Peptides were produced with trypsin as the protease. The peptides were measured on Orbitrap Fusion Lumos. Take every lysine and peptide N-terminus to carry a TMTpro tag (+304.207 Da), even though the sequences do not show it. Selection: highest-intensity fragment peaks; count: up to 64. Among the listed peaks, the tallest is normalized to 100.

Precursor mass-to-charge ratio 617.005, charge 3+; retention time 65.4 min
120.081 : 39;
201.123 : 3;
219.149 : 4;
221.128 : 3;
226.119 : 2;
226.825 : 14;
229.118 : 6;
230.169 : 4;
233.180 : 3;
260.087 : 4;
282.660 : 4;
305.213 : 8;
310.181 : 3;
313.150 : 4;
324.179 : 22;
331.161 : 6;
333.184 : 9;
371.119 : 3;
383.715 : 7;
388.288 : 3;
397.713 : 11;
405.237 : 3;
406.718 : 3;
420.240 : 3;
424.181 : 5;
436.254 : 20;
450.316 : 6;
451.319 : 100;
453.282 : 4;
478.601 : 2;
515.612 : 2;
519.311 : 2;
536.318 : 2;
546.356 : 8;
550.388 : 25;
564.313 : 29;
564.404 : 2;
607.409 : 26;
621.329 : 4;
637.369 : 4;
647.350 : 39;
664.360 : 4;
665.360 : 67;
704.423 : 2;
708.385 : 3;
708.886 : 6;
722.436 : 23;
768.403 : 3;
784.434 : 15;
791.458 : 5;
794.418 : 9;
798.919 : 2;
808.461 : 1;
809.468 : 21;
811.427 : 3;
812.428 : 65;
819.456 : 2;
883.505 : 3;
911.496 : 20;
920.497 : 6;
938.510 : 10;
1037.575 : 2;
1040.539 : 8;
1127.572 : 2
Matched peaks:
| m/z | ion |
|---|---|
| 451.319 | y1 +K |
| 550.388 | y2 +V |
| 607.409 | y3 +G |
| 722.436 | y4 +N(+0.98) |
| 809.468 | y5 +S |
| 405.237 | y5 2+ |
| 938.510 | y6 +E |
| 1037.575 | y7 +V |
| 436.254 | b1 +M |
| 564.313 | b2 +Q |
| 665.360 | b3 +T |
| 812.428 | b4 +F |
| 911.496 | b5 +V |
| 1040.539 | b6 +E |
| 1127.572 | b7 +S |
| 704.423 | y4-H2O |
| 791.458 | y5-H2O |
| 920.497 | y6-H2O |
| 647.350 | b3-H2O |
| 794.418 | b4-H2O |
| 536.318 | a2 |
| 637.369 | a3 |
| 784.434 | a4 |
| 883.505 | a5 |
| 201.123 | internal VE-CO |
| 229.118 | internal VE |
| 260.087 | internal SN(+0.98)G |
| 120.081 | imm. F |
| 305.213 | cleaved tag |
Best candidate: MQTFVESN(+0.98)GVK
Probability: 0.99
Molecular formula: C69[13C]14H135N15[15N]4O25S | Matched intensity: 77% | Backbone bonds with an ion: 10 of 10 | Species: Bdellovibrio bacteriovorus | Measured neutral mass: 1847.993 Da | Order not shown by the fragments: none